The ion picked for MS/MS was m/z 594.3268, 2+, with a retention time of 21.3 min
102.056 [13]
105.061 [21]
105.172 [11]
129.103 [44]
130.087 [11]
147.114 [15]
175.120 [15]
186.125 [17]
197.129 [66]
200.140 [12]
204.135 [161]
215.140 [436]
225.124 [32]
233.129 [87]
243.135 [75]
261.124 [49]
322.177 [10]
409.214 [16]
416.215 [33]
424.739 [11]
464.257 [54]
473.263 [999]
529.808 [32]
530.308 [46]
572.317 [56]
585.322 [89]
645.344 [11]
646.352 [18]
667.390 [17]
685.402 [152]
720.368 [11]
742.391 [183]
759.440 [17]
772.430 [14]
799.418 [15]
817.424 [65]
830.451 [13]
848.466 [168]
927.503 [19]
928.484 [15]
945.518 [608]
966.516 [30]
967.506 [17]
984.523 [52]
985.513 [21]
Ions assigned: 147.11 y1 +K, 204.14 y2 +G, 416.22 y4 +PD, 572.32 y5 +R, 685.40 y6 +L, 848.47 y7 +Y, 424.74 y7²⁺, 945.52 y8 +P, 473.26 y8²⁺, 529.81 y9²⁺ +I, 243.14 b2 +EI, 984.52 b8, 129.10 y1-H2O, 130.09 y1-NH3, 186.13 y2-H2O, 667.39 y6-H2O, 830.45 y7-H2O, 927.50 y8-H2O, 928.48 y8-NH3, 464.26 y8-H2O²⁺, 225.12 b2-H2O, 322.18 b3-H2O, 966.52 b8-H2O, 102.06 a1, 215.14 a2, 585.32 prec-H2O²⁺, 233.13 int(PY-CO), 261.12 int(PY), 530.31 int(PYLR), 742.39 int(PYLRPD)
Interpretation: EIPYLRPDGK
Posterior probability: 50%
Not ruled out: ELPYLRPDGK (confidence 50%)

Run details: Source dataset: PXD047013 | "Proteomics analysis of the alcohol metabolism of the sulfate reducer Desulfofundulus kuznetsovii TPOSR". The origin of the sample is Desulfofundulus sp. TPOSR. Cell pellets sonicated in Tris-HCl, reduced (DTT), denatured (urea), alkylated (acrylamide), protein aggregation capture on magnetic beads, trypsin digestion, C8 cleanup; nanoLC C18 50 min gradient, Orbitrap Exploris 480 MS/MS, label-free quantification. Sample conditions: strain: TPOSR (DSM 110707); genome: GCF_011393055.1; material: cells; treatment: lactate (20 mM) as electron donor; time: mid-exponential phase. Digestion of the proteins employed trypsin. For these measurements the instrument was Orbitrap Exploris 480 and fragmentation was done by HCD.